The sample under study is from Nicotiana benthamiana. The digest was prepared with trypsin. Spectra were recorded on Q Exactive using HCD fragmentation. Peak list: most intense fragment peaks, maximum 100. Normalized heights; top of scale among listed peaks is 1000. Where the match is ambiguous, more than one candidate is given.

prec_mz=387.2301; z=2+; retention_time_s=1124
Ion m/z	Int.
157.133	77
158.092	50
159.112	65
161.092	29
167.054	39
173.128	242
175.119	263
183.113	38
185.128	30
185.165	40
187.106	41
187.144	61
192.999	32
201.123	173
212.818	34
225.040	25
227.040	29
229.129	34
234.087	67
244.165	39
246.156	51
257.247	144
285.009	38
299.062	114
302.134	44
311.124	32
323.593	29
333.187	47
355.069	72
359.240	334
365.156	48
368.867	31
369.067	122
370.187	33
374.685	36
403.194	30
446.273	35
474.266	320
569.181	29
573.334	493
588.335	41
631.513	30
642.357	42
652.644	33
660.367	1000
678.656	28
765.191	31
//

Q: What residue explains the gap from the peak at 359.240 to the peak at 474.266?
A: The gap amounts to 115.026; the matching residue is aspartate (D) at residue mass 115.027.

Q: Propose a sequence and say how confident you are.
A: ISVDIAR [0.99]

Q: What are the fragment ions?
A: 660.367 is y6 | 573.334 is y5 | 359.240 is y3 | 474.266 is y4 | 175.119 is y1 | 173.128 is a2 | 201.123 is b2 | 157.133 is internal-IA-CO | 159.112 is internal-SV-CO | 246.156 is y2 | 158.092 is y1-NH3 | 302.134 is internal-SVD | 642.357 is y6-H2O | 187.106 is internal-SV | 183.113 is b2-H2O | 229.129 is y2-NH3 | 185.128 is internal-IA

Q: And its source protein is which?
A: Probable LRR receptor-like serine/threonine-protein kinase At4g20940 isoform X1 (LOC104247322, A0A1U7YQU7, Nicotiana sylvestris), residues 885 to 891; it is shared, with other genes numbering 2.

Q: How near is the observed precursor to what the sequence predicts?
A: Referenced to the computed m/z of 387.2294, the error is +1.7 ppm.

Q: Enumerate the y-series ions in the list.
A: y1, y2, y3, y4, y5 and y6.

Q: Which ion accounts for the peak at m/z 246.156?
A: m/z 246.156 is labelled y2, which refers to the last 2 residues (AR), charge 1+.